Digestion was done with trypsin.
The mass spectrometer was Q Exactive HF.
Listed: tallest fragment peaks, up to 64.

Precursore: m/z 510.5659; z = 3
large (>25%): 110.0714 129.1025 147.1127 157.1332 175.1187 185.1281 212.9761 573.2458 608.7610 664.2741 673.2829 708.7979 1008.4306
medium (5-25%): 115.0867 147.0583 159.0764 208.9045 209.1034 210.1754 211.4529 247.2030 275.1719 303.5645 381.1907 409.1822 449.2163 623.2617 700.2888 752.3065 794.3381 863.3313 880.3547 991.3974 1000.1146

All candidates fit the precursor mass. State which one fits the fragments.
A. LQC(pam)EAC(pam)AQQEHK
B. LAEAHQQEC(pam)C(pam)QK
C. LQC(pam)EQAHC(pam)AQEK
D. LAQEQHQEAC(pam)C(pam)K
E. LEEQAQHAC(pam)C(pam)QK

The answer is B. Matched ions (b and y): 2 for A, 12 for B, 2 for C, 4 for D and 5 for E.

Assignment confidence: confident
Fragment assignments: 147.1127 y1; 275.1719 y2; 449.2163 y3; 623.2617 y4; 752.3065 y5; 880.3547 y6; 1008.4306 y7; 573.2458 y8²⁺; 608.7610 y9²⁺; 673.2829 y10²⁺; 708.7979 y11²⁺; 185.1281 b2; 129.1025 y1-H2O; 863.3313 y6-NH3; 991.3974 y7-NH3; 664.2741 y10-H2O²⁺; 700.2888 y11-NH3²⁺; 157.1332 a2; 209.1034 int. AH; 409.1822 int. AEAH; 110.0714 Imm-H